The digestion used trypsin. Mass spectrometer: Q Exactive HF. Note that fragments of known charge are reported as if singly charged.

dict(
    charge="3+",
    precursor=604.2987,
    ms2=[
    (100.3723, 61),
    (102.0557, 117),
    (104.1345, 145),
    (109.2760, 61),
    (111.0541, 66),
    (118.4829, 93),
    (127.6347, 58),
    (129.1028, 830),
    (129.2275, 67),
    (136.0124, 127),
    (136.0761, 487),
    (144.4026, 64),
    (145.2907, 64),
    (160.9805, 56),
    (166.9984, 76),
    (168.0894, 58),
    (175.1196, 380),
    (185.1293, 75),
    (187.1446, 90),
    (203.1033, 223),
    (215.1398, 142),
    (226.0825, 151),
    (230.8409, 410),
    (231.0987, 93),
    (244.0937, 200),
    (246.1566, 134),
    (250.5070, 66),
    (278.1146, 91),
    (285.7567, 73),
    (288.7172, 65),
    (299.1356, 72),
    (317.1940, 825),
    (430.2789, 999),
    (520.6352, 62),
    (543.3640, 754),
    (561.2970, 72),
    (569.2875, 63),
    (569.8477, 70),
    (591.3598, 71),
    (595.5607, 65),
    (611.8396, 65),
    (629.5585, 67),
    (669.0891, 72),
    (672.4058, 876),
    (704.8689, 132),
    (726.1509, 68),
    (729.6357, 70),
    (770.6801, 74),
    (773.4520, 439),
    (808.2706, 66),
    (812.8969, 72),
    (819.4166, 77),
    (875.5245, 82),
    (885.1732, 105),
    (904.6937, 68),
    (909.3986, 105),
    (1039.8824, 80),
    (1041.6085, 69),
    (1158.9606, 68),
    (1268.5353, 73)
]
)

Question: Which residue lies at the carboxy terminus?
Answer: R = arginine.

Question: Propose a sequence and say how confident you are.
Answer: AKEESSYNETELLAAR (0.98)

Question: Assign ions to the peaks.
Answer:
175.1196 y1
246.1566 y2
317.1940 y3
430.2789 y4
543.3640 y5
672.4058 y6
773.4520 y7
909.3986 b8
1268.5353 b11
185.1293 int LA
203.1033 int ET-CO
226.0825 int NE-H2O
231.0987 int ET
244.0937 int NE
278.1146 int YN
102.0557 imm E
136.0761 imm Y

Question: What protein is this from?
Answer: Replication factor C subunit 1 (Rfc1, P35601), residues 321 to 336.

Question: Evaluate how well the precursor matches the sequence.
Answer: The computed m/z is 604.2988; the error is therefore -0.1 ppm.

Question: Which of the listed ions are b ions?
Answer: b8 and b11.

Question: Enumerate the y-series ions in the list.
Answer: y1, y2, y3, y4, y5, y6 and y7.